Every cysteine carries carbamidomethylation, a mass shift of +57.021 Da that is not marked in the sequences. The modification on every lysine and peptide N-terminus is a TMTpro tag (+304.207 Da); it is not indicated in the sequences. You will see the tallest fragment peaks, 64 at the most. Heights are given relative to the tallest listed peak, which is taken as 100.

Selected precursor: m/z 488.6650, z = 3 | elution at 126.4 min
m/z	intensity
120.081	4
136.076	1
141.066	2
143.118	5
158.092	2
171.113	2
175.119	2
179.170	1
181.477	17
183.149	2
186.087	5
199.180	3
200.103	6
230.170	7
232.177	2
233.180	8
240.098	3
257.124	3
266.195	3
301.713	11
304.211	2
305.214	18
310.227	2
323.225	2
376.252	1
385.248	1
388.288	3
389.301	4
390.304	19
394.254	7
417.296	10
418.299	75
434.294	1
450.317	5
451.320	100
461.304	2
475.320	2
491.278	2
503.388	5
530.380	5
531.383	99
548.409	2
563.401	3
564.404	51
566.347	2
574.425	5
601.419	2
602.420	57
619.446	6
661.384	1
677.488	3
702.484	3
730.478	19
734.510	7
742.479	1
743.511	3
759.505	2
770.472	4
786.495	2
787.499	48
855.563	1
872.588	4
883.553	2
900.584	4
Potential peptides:
#1 LLAQGLIK (prob. 75%)
#2 IIAQGLIK (prob. 10%)
#3 IIAQGLLK (prob. 10%)
The I/L forms fit the peaks equally well.
Fragment ions for the first candidate:
451.320	y1
531.383	b2
418.299	b1
602.420	b3
564.404	y2
787.499	b5
390.304	a1
730.478	b4
305.214	cleaved tag
734.510	y4
200.103	internal AQ
574.425	a3
186.087	internal QG
143.118	internal GL-CO
503.388	a2
770.472	b5-NH3
900.584	b6
872.588	a6
702.484	a4
677.488	y3
257.124	internal AQG
759.505	a5
171.113	internal GL
883.553	b6-NH3
158.092	internal QG-CO
434.294	y1-NH3

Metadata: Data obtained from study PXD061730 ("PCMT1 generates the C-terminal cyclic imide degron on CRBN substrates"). Species listed for the study: Homo sapiens and Mus musculus. Proteolysis: trypsin. For these measurements the instrument was Orbitrap Eclipse and fragmentation was done by HCD.